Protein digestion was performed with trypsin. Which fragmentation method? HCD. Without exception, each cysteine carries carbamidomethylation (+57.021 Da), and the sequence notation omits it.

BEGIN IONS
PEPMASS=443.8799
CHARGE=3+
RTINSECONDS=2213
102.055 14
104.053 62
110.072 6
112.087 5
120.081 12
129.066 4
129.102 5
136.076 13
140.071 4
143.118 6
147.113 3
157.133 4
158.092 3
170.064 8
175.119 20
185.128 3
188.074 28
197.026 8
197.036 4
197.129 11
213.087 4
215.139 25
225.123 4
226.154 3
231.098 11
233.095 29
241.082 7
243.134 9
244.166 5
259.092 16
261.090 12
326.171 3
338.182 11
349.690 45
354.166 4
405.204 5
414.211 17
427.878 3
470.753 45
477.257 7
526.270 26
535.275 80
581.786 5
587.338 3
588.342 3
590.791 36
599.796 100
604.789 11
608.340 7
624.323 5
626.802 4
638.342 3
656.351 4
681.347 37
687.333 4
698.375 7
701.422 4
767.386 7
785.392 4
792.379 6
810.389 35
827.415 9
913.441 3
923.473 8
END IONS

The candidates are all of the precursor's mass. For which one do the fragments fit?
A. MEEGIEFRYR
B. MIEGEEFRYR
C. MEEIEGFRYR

Result: C, MEEIEGFRYR.

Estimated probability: 99%
Annotated peaks: 175.119 (y1); 338.182 (y2); 698.375 (y5); 349.690 (y5(2+)); 827.415 (y6); 414.211 (y6(2+)); 470.753 (y7(2+)); 535.275 (y8(2+)); 599.796 (y9(2+)); 261.090 (b2); 158.092 (y1-NH3); 477.257 (y3-NH3); 624.323 (y4-NH3); 681.347 (y5-NH3); 810.389 (y6-NH3); 405.204 (y6-H2O(2+)); 923.473 (y7-NH3); 526.270 (y8-H2O(2+)); 590.791 (y9-H2O(2+)); 233.095 (a2); 215.139 (internal EI-CO); 225.123 (internal EI-H2O); 231.098 (internal EE-CO); 241.082 (internal EE-H2O); 243.134 (internal EI); 259.092 (internal EE); 102.055 (imm(E)); 104.053 (imm(M)); 112.087 (imm(R-NH3)); 120.081 (imm(F)); 136.076 (imm(Y))